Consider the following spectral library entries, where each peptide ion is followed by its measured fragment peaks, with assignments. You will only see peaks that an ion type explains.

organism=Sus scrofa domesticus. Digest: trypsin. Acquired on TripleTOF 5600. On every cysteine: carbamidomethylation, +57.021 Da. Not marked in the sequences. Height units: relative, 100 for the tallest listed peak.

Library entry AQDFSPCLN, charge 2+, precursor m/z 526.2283
133.060 24 y(1)
200.102 9 b(2)
229.118 4 y(2)-NH3
230.094 6 internal PC-CO
246.142 19 y(2)
258.089 17 internal PC
315.129 19 b(3)
332.158 5 internal FSP
345.121 5 internal SPC
350.134 8 internal DFS
371.175 15 internal PCL
406.171 4 y(3)
462.200 13 b(4)
486.203 15 y(4)-NH3
503.229 100 y(4)
521.237 6 a(5)
531.219 14 b(5)-H2O
532.212 4 b(5)-NH3
549.229 46 b(5)
590.258 22 y(5)
646.278 8 b(6)
720.306 4 y(6)-NH3
778.316 4 a(7)
788.300 6 b(7)-H2O
806.313 32 b(7)
901.389 5 b(8)-H2O
919.403 30 b(8)
Probability correct: 99%

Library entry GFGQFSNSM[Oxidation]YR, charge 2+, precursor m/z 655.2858
120.081 6 Imm-F
177.105 10 a(2)
205.100 27 b(2)
262.120 7 b(3)
338.182 17 y(2)
372.164 6 b(4)-H2O
520.222 6 b(5)-NH3
537.241 9 b(5)
544.718 6 y(9)-NH3(2+)
572.240 17 y(4)
624.273 6 b(6)
646.291 6 prec-H2O(2+)
646.774 6 prec-NH3(2+)
686.297 19 y(5)
709.328 36 y(6)-CH4SO
773.322 78 y(6)
856.398 76 y(7)-CH4SO
902.384 4 y(7)-H2O
920.390 100 y(7)
1048.437 13 y(8)
1105.478 15 y(9)
Probability correct: 99%

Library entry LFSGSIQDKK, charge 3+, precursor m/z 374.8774
120.080 16 Imm-F
129.103 4 y(1)-H2O
233.163 36 a(2)
261.163 11 b(2)
275.205 11 y(2)
388.215 8 y(7)(2+)
496.267 8 y(9)-H2O(2+)
505.270 56 y(9)(2+)
518.297 19 y(4)
631.373 13 y(5)
775.428 23 y(7)
848.421 3 b(8)
862.465 100 y(8)
Probability correct: 99%

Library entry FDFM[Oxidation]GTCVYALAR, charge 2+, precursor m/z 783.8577
120.080 29 Imm-F
158.092 6 y(1)-NH3
235.111 8 a(2)
246.156 8 y(2)
263.098 23 b(2)
410.170 19 b(3)
430.279 12 y(4)
593.346 27 y(5)
652.813 8 y(11)(2+)
692.403 12 y(6)
774.850 13 prec-H2O(2+)
852.440 60 y(7)
953.505 19 y(8)
1010.510 100 y(9)
1157.543 31 y(10)
1304.618 17 y(11)
Probability correct: 99%

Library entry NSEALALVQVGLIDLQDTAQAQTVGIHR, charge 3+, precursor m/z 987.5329
175.118 23 y(1)
202.082 63 b(2)
228.133 30 internal VQ
270.108 21 internal SEA-H2O
284.198 19 internal ALV
288.120 20 internal SEA
312.179 35 y(2)
313.115 31 b(3)-H2O
314.097 16 b(3)-NH3
331.125 56 b(3)
384.152 30 b(4)-H2O
385.134 37 b(4)-NH3
398.240 18 internal QVGL
402.161 77 b(4)
412.256 17 internal ALVQ
482.283 76 y(4)
497.233 17 b(5)-H2O
498.219 18 b(5)-NH3
515.245 37 b(5)
568.274 35 b(6)-H2O
569.256 46 b(6)-NH3
581.350 51 y(5)
586.280 57 b(6)
682.336 27 b(7)-NH3
682.401 46 y(6)
699.366 36 b(7)
781.407 22 b(8)-NH3
798.443 26 b(8)
810.454 50 y(7)
881.493 78 y(8)
926.503 24 b(9)
1009.557 57 y(9)
1018.055 31 y(19)(2+)
1073.071 16 y(20)-H2O(2+)
1073.566 34 y(20)-NH3(2+)
1080.586 63 y(10)
1181.627 79 y(11)
1296.660 89 y(12)
1406.718 22 y(13)-H2O
1424.730 100 y(13)
1936.023 38 y(18)
2262.214 46 y(21)
2375.315 51 y(22)
2446.340 41 y(23)
2559.456 19 y(24)
Probability correct: 99%

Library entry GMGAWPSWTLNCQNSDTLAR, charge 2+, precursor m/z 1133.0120
159.091 18 Imm-W
175.118 7 y(1)
189.069 7 b(2)
246.090 29 b(3)
246.157 9 y(2)
274.117 6 internal SW
289.132 26 a(4)
317.126 31 b(4)
353.161 16 internal WPS-H2O
371.171 18 internal WPS
460.288 50 y(4)
475.211 37 a(5)
485.201 5 b(5)-H2O
503.208 39 b(5)
575.320 6 y(5)
662.344 14 y(6)
776.391 26 y(7)
873.401 16 y(15)-NH3(2+)
881.918 46 y(15)(2+)
904.452 26 y(8)
1064.476 51 y(9)
1087.491 5 b(10)
1178.525 82 y(10)
1291.606 75 y(11)
1392.656 100 y(12)
1948.903 23 y(16)
2265.021 17 prec
Probability correct: 99%